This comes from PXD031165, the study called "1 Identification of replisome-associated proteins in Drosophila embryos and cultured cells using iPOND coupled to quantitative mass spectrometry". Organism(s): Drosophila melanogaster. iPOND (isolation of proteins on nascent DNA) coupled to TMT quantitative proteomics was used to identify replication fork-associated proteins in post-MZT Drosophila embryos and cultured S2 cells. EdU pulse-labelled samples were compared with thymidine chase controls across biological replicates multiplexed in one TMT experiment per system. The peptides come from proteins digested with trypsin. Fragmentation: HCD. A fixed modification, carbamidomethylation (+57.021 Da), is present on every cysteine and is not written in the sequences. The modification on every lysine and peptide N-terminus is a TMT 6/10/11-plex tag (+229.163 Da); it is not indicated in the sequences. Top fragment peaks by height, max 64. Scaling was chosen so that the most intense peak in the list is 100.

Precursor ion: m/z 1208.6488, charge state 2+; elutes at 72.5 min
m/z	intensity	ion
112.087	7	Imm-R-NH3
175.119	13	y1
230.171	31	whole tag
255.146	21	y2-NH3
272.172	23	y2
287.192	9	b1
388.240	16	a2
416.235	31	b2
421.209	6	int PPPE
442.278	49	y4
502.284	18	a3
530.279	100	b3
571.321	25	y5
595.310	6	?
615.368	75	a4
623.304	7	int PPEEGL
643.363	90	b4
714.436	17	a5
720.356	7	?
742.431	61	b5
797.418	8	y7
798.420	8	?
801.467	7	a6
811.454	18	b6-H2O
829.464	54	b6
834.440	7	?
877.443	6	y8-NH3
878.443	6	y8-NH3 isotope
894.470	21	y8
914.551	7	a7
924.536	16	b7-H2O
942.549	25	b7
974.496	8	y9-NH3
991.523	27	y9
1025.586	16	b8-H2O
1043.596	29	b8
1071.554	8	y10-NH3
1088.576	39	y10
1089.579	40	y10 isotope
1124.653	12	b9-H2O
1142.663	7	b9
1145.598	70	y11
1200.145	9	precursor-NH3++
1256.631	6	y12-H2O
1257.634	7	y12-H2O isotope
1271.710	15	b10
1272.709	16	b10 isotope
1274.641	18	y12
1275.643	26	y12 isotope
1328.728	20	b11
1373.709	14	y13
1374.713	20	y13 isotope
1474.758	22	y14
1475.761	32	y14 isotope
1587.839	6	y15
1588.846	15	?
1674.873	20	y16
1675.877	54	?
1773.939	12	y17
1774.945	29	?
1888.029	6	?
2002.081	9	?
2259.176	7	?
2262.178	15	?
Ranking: {"GENIVSLTVEGPPPPEEGLPR": 0.99}
Formula: C104[13C]4H175N26[15N]O35
Calculated monoisotopic mass: 2415.2848 Da
Intensity explained: 89%
Backbone bonds with an ion: 18 of 20
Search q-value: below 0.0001
Protein's organism: Drosophila melanogaster
Precursor neutral mass: 2415.283 Da